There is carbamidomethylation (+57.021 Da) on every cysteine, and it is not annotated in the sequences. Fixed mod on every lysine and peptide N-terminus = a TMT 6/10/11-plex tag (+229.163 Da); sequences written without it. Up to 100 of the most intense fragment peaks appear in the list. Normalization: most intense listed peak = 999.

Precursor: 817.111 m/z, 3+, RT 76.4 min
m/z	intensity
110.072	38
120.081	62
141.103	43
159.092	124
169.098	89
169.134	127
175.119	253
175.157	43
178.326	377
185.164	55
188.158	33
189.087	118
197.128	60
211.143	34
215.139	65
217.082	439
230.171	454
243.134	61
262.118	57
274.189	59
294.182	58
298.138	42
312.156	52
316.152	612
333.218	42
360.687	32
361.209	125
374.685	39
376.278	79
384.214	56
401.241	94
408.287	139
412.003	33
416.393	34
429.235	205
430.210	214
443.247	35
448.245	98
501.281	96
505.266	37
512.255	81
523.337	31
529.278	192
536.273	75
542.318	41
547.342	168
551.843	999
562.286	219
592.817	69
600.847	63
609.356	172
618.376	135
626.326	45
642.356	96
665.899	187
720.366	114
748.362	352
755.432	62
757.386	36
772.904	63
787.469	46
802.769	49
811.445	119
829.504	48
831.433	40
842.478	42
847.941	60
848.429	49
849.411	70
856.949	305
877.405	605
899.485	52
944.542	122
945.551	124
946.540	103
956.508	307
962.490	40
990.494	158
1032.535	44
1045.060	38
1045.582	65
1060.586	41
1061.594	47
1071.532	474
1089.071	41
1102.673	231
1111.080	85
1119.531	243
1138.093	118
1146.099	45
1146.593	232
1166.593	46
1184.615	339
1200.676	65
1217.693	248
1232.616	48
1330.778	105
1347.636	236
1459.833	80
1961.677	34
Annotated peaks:
175.119 → y1 +R
274.189 → y2 +V
408.287 → y5 2+ +AKL
523.337 → y7 2+ +TE
1102.673 → y8 +G
551.843 → y8 2+
1217.693 → y9 +N(deam)
609.356 → y9 2+
1330.778 → y10 +L
665.899 → y10 2+
1459.833 → y11 +E
1045.060 → y17 2+
361.209 → b1 +M
448.245 → b2 +S
505.266 → b3 +G
562.286 → b4 +G
748.362 → b5 +W
877.405 → b6 +E
990.494 → b7 +L
1119.531 → b8 +E
1232.616 → b9 +L
1347.636 → b10 +N(deam)
1138.093 → b17 2+
1200.676 → y9-NH3
600.847 → y9-NH3 2+
842.478 → y13-H2O 2+
333.218 → a1
720.366 → a5
849.411 → a6
962.490 → a7
811.445 → parent-NH3 3+
159.092 → imm(W)
230.171 → cleaved tag
Proposed peptide: MSGGWELELN(deam)GTEAKLVR
P(correct): 99%
Other contenders: nothing close
PTMs: deamidation on N10
Formula: C102[13C]8H179N25[15N]2O33S
Calculated mass: 2448.3088 Da
Bond coverage: 14 of 17
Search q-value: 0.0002
Order not fixed by the main ion series: T12-E13, A14-L16

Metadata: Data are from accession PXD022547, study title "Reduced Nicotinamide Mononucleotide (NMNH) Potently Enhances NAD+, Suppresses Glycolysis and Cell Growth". Taxonomy: Homo sapiens. Sample details: material: cultured cells. The proteins had been digested by trypsin. Fragment spectra were generated by HCD and measured on Orbitrap Fusion Lumos.